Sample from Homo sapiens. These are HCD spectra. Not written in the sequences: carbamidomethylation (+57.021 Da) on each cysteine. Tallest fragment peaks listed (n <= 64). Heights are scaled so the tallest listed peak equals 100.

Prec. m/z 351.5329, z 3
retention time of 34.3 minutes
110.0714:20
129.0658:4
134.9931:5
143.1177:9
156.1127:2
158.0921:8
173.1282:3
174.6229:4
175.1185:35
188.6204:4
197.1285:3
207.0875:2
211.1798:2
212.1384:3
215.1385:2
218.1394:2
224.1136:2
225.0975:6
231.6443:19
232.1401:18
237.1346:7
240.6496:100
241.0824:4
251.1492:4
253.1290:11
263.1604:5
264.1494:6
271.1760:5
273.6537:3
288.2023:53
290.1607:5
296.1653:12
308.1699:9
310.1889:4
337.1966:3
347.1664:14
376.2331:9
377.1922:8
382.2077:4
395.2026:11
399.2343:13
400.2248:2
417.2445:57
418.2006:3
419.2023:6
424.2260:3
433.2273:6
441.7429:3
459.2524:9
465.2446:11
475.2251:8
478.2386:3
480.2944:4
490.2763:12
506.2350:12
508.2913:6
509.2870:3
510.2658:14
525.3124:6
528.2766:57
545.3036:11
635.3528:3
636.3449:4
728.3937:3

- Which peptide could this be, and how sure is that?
  GLHSLQEIR
Chance of being right: 99%

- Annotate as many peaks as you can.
  175.1185 -> y1, 288.2023 -> y2, 417.2445 -> y3, 545.3036 -> y4, 441.7429 -> y7++, 308.1699 -> b3, 395.2026 -> b4, 508.2913 -> b5, 636.3449 -> b6, 158.0921 -> y1-NH3, 271.1760 -> y2-NH3, 399.2343 -> y3-H2O, 528.2766 -> y4-NH3, 264.1494 -> y4-H2O++, 728.3937 -> y6-NH3, 433.2273 -> y7-NH3++, 290.1607 -> b3-H2O, 377.1922 -> b4-H2O, 490.2763 -> b5-H2O, 143.1177 -> a2, 480.2944 -> a5, 207.0875 -> int(HS-H2O), 225.0975 -> int(HS), 251.1492 -> int(LH), 110.0714 -> imm H

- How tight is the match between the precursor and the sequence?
  The deviation from the calculated m/z of 351.5331 is -0.5 ppm.

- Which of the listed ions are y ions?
  y1, y2, y3, y4 and y7.

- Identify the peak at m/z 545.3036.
  m/z 545.3036 is y4: the last 4 residues (QEIR), charge 1+.

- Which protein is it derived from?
  MHC class I polypeptide-related sequence A (MICA, Q29983), residues 109 to 117 (other genes whose proteins hold it: 1).